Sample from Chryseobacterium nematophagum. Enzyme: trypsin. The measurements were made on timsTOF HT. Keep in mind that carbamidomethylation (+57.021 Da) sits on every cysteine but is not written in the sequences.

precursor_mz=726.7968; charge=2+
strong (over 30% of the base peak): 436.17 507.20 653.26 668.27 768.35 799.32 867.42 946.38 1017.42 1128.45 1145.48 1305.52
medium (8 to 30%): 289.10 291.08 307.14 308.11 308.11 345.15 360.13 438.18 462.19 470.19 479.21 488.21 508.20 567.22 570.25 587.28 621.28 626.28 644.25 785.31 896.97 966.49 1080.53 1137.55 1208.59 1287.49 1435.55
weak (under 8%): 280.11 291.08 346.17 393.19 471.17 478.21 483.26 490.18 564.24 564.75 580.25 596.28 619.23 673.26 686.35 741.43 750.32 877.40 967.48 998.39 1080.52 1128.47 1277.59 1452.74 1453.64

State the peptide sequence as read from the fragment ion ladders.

For precursor m/z 726.7968 and charge 2+: neutral mass 1451.579 Da.

Take water plus a proton (19.018) as the start and read the y series from the C-terminus:
y2 307.14: +288.12 = a gap consistent with C(+57.02) + K
y3 438.18: +131.04 = M
y4 567.22: +129.04 = E
y5 668.27: +101.05 = T
y6 799.32: +131.05 = M
y7 946.38: +147.06 = F
y8 1017.42: +71.04 = A
y9 1145.48: +128.06 = Q
y10 1305.52: +160.04 = C(+57.02)
Subtract the last y ion from the whole peptide (MH+): 147.07 = F

b ladder, read from the N-terminal end, beginning with a proton (1.007):
b2 308.11: +307.10 = a gap consistent with C(+57.02) + F
b3 436.17: +128.06 = Q
b4 507.20: +71.03 = A
b6 785.31: +278.11 = a gap consistent with D + Y, or F + M

Combined: FCQAFMTEM[288.12 Da]. These steps give only the mass of each gap.

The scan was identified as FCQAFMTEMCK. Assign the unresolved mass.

288.12 = C[+57.0215]K (calculated 288.126)
Calculated mass 1451.571 Da; observed 1451.579 Da.

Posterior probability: 99%
Explained peaks: 307.14 = y2 | 438.18 = y3 | 567.22 = y4 | 668.27 = y5 | 799.32 = y6 | 946.38 = y7 | 1017.42 = y8 | 1145.48 = y9 | 1305.52 = y10 | 653.26 = y10^2+ | 308.11 = b2 | 436.17 = b3 | 507.20 = b4 | 785.31 = b6 | 1128.45 = y9-17 | 564.24 = y9-18^2+ | 1287.49 = y10-18 | 644.25 = y10-18^2+ | 490.18 = b4-17 | 280.11 = a2 | 289.10 = CQ internal | 360.13 = CQA internal | 478.21 = QAFM internal
Likely also present: ASSAGNVVFNNSMR/2 at m/z 727.35, with 393.19 = y3 | 488.21 = b6 | 587.28 = b7 | 621.28 = y5 | 686.35 = b8 | 768.35 = y6 | 867.42 = y7 | 966.49 = y8 | 1080.53 = y9 | 1137.55 = y10 | 1208.59 = y11